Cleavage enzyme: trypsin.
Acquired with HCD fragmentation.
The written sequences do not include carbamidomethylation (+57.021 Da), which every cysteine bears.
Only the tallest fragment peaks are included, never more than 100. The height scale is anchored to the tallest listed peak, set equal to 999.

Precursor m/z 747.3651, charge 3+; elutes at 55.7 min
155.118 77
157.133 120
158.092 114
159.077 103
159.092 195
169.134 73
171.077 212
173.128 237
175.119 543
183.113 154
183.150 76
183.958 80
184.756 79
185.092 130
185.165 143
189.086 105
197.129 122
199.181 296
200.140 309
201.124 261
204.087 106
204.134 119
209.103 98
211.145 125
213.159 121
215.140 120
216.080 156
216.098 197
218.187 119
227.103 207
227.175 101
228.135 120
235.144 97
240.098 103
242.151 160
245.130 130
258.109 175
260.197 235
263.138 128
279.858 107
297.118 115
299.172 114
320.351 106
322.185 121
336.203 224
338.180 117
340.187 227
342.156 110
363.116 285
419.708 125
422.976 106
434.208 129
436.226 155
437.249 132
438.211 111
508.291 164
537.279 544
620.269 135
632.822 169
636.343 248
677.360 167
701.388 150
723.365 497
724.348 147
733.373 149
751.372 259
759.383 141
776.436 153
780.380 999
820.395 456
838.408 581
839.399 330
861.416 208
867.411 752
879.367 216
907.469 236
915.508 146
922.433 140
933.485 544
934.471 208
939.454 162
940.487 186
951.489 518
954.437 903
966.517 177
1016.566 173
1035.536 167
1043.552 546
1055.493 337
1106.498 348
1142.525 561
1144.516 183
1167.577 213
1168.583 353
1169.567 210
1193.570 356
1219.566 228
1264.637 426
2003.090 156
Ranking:
1. VVHTAQDSLFSTSSGWTNFR (confidence 0.99)
Modifications: none | Elemental formula: C99H146N28O32 | Calculated mass: 2239.0658 Da | Intensity explained: 50% | Bonds covered: 17 of 19 | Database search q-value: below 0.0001
Fragment assignments:
mz,ion
158.092,y1-NH3+
159.092,imm W
171.077,int(ST-H2O)
173.128,int(SL-CO)
175.119,y1+
183.113,int(SL-H2O)
189.086,int(ST)
201.124,int(SL)
216.098,int(TN)
322.185,y2+
336.203,b3+
338.180,int(VHT)
419.708,b8++
434.208,y7++
436.226,y3+
437.249,b4+
438.211,int(HTAQ)
508.291,b5+
537.279,y4+
636.343,b6+
723.365,y5+
733.373,b7-H2O+
751.372,b7+
780.380,y6+
820.395,b8-H2O+
838.408,b8+
867.411,y7+
933.485,b9-H2O+
934.471,b9-NH3+
951.489,b9+
954.437,y8+
1055.493,y9+
1142.525,y10+
1167.577,b11-H2O+